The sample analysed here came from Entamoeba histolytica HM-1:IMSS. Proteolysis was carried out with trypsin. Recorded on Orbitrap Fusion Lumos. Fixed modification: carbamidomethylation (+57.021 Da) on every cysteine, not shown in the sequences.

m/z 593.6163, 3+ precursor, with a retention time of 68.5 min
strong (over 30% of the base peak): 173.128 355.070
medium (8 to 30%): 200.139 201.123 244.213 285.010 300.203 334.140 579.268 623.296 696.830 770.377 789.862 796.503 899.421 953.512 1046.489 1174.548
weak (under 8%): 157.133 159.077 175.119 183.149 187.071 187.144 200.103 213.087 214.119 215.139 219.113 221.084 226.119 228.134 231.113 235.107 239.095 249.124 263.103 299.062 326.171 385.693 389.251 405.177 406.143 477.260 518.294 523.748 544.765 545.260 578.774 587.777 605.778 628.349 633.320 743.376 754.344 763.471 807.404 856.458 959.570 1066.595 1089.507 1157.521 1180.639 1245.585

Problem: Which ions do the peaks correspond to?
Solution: 175.119 [y1 +R]; 389.251 [y3 +LT]; 518.294 [y4 +E]; 633.320 [y5 +D]; 770.377 [y6 +H]; 385.693 [y6++]; 899.421 [y7 +E]; 1046.489 [y8 +F]; 523.748 [y8++]; 1174.548 [y9 +Q]; 587.777 [y9++]; 1245.585 [y10 +A]; 623.296 [y10++]; 696.830 [y11++ +F]; 754.344 [y12++ +D]; 789.862 [y13++ +A]; 201.123 [b2 +SI]; 1157.521 [y9-NH3]; 578.774 [y9-H2O++]; 579.268 [y9-NH3++]; 173.128 [a2]; 159.077 [internal-AD-CO]; 187.071 [internal-AD]; 187.144 [internal-LT-CO]; 200.103 [internal-AQ]; 215.139 [internal-LT]; 219.113 [internal-FA]; 235.107 [internal-DF-CO]; 263.103 [internal-DF]; 334.140 [internal-ADF]; 405.177 [internal-QFE]

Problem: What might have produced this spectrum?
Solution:
#1 SIADFAQFEHDELTR (prob. 99%)